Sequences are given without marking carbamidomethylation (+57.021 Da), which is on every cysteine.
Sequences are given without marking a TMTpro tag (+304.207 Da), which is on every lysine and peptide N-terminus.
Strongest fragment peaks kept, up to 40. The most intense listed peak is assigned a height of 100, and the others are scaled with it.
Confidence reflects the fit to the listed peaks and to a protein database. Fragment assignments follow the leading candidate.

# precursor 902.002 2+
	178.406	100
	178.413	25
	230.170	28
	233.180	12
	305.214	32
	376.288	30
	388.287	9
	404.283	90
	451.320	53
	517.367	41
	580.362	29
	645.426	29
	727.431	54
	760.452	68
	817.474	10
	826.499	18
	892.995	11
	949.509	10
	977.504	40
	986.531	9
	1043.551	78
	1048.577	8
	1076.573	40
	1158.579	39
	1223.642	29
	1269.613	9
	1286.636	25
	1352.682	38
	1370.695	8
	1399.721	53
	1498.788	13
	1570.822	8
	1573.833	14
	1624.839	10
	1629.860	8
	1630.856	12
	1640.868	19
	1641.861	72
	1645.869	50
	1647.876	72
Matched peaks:
mz,ion
451.320,y1 +K
580.362,y2 +E
727.431,y3 +F
826.499,y4 +V
986.531,y5 +C
1043.551,y6 +G
1158.579,y7 +D
1286.636,y8 +Q
1399.721,y9 +L
404.283,b1 +V
517.367,b2 +L
645.426,b3 +Q
760.452,b4 +D
817.474,b5 +G
977.504,b6 +C
1076.573,b7 +V
1223.642,b8 +F
1352.682,b9 +E
1269.613,y8-NH3
376.288,a1
949.509,a6
1048.577,a7
892.995,prec-H2O²⁺
305.214,intact tag
Best candidate: VLQDGCVFEK (firm, 99%)
Intensity explained: 65%; Backbone bonds with an ion: 9 of 9; Protein: Oxygen-dependent coproporphyrinogen-III oxidase, mitochondrial (CPOX, P36551); Residues: 193-202; Organism: Homo sapiens; Specificity: one end was not made by the enzyme

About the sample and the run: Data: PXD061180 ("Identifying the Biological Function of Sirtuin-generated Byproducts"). Organism(s): Homo sapiens. Recorded for this sample: strain: HCT116; material: cell lysate; extract: soluble fraction after 48-58 °C heat gradient; multiplexed treatments: water control, O-acetyl-ADP-ribose, ADP-ribose, nicotinamide, NAD, AMP (1 mM each). The sample was digested using trypsin. Data were collected with HCD fragmentation on Orbitrap Fusion Lumos.